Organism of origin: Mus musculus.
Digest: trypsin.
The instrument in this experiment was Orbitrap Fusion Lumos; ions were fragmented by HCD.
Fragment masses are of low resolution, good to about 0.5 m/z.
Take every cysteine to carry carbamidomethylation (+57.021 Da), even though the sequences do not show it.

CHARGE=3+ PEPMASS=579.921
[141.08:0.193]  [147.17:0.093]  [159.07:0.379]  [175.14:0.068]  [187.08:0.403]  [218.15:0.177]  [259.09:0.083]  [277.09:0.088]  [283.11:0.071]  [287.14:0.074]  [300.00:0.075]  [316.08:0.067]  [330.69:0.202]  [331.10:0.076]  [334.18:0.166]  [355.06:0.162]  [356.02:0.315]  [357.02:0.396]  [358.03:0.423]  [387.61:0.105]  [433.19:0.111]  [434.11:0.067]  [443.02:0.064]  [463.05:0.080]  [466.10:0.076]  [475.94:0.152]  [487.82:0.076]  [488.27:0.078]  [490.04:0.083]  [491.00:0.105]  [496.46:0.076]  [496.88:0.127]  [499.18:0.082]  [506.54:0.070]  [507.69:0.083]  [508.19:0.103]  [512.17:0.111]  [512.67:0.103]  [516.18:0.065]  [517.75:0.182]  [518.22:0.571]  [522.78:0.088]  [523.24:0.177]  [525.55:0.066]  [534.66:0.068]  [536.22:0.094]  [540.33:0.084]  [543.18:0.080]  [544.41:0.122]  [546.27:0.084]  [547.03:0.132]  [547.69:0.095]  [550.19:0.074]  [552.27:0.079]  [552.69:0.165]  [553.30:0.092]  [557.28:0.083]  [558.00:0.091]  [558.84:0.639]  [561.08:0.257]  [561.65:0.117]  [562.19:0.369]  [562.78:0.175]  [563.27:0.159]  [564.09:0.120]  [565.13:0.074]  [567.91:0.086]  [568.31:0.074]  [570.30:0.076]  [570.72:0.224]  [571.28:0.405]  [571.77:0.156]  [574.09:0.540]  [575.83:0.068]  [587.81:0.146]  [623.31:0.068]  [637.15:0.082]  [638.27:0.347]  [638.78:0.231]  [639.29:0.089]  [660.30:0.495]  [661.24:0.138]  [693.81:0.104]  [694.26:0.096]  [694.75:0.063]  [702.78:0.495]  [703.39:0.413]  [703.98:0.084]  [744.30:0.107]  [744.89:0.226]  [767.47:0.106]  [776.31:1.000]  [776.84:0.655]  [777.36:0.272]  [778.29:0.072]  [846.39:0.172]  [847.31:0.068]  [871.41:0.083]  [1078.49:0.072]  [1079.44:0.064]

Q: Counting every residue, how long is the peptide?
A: 16 residues.

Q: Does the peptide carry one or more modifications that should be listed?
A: Yes. Modification(s): oxidation on M3.

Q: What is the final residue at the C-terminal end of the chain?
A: K, that is, lysine.

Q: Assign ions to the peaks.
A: 147.17: y_1, 218.15: y_2, 660.30: y_6, 330.69: y_6²⁺, 846.39: y_8, 487.82: y_9²⁺, 523.24: y_10²⁺, 587.81: y_11²⁺, 638.27: y_12²⁺, 702.78: y_13²⁺, 776.31: y_14²⁺, 518.22: y_14³⁺, 561.08: y_15³⁺, 187.08: b_2, 334.18: b_3, 1078.49: b_10, 316.08: b_3-H2O, 159.07: a_2, 546.27: y_5-NH3 or b_5-H2O, 574.09: precursor-H2O³⁺, 661.24: y_6+i, 847.31: y_8+i

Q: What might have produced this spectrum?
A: GEM(ox)ETEAKGEPESEAK
Assignment confidence: confident

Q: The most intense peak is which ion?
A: m/z 776.31 is assigned as y_14²⁺, that is, the last 14 residues (METEAKGEPESEAK), charge 2+.